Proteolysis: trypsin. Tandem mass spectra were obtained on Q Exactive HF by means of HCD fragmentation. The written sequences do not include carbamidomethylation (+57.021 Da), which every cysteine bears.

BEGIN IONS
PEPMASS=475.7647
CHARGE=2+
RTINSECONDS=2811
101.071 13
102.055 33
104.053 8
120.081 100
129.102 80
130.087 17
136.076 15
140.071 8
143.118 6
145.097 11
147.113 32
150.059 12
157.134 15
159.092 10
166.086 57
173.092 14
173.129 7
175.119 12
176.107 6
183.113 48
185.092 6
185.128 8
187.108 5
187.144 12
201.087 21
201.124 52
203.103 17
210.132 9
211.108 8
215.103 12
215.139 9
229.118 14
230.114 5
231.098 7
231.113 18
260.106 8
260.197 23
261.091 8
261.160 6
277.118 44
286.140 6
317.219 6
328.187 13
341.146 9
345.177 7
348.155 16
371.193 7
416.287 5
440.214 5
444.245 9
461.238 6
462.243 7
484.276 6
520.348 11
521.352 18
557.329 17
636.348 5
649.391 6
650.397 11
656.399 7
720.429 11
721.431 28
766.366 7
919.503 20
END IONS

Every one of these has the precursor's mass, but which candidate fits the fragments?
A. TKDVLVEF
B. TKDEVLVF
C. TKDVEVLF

Best fit: A
The b and y ion matches total 5 for A, 2 for B and 3 for C.

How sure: 98%
Assignments:
166.086: y1+
345.177: b3+
444.245: b4+
557.329: b5+
656.399: b6+
277.118: y2-H2O+
328.187: internal DVL
102.055: immonium E
120.081: immonium F